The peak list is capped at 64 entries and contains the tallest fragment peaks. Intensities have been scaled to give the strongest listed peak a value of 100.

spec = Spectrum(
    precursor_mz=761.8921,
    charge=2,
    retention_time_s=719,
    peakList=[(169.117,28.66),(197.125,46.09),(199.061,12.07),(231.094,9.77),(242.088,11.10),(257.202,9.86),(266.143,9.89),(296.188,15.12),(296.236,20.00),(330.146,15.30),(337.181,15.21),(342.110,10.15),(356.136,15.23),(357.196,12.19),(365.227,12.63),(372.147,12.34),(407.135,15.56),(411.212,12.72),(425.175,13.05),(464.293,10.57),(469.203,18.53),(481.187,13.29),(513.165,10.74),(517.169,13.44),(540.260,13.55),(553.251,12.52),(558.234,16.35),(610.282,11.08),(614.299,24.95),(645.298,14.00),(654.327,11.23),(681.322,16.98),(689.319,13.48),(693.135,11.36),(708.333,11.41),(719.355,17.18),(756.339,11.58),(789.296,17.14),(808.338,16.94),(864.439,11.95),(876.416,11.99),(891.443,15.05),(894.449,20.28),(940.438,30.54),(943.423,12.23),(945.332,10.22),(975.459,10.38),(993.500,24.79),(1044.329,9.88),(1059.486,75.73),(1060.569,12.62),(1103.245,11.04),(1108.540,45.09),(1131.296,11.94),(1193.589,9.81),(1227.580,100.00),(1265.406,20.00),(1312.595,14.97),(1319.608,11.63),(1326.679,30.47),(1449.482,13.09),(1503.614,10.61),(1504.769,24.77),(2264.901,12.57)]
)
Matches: {"VPVPAPAGDQKEVDT": "90%"}
Mods: none | Chemical formula: C66H107N17O24 | Theoretical neutral mass: 1521.7675 Da | Mass error: +1.4 ppm | Intensity explained: 33% | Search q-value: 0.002 | Measured neutral mass: 1521.770 Da
Fragment annotation: 719.355 is y6; 1059.486 is y10; 1227.580 is y12 +PA; 614.299 is y12++; 1326.679 is y13 +V; 197.125 is b2 +VP; 296.188 is b3 +V; 464.293 is b5 +PA; 1060.569 is b11; 337.181 is internal-PAPA; 372.147 is internal-AGDQ; 469.203 is internal-PAGDQ

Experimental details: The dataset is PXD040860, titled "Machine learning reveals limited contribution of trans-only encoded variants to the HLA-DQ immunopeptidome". Organism(s): Homo sapiens. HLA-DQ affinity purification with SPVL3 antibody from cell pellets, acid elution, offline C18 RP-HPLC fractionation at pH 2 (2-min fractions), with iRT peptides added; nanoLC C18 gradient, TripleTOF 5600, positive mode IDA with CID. Experimental condition: run type: fraction series; strain: IHW09031; material: HLA-homozygous B lymphoblastoid cells; medium: RPMI with 15% fetal bovine serum and sodium pyruvate; extract: HLA-DQ-bound peptides (SPVL3 antibody affinity eluate); fraction: RP-HPLC fraction 17. No enzymatic digestion preceded the measurement of these peptides. Instrument of acquisition: TripleTOF 5600.